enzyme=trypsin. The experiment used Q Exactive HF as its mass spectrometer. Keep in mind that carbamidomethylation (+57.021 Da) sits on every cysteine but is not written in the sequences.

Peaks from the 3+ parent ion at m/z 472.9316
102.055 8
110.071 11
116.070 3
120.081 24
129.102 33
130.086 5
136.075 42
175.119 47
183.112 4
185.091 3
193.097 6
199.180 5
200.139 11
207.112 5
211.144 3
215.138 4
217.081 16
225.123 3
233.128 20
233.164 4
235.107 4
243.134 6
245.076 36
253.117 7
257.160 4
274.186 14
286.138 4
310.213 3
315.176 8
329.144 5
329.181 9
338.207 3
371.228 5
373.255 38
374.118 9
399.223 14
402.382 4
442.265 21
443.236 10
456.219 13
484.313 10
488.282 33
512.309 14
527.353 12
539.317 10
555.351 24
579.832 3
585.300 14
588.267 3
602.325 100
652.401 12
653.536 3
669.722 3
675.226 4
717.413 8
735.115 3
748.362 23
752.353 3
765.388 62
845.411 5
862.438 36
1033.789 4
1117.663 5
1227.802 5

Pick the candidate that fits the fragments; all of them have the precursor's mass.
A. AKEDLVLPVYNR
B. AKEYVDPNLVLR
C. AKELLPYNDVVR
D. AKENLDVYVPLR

AKELLPYNDVVR, listed as C. Matched b and y ions stand at 3 for A, 3 for B, 12 for C and 3 for D.

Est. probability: 0.99
Ions assigned: 102.055 = imm E; 136.075 = imm Y; 175.119 = y1; 183.112 = b2-NH3; 200.139 = b2; 211.144 = int LP; 215.138 = int EL-CO; 225.123 = int EL-H2O; 243.134 = int EL; 257.160 = y2-NH3; 274.186 = y2; 329.144 = int NDV; 329.181 = b3; 371.228 = int KEL; 373.255 = y3; 442.265 = b4; 484.313 = int KELL; 488.282 = y4; 527.353 = a5; 555.351 = b5; 585.300 = y5-NH3; 602.325 = y5; 652.401 = b6; 748.362 = y6-NH3; 765.388 = y6; 845.411 = y7-NH3; 862.438 = y7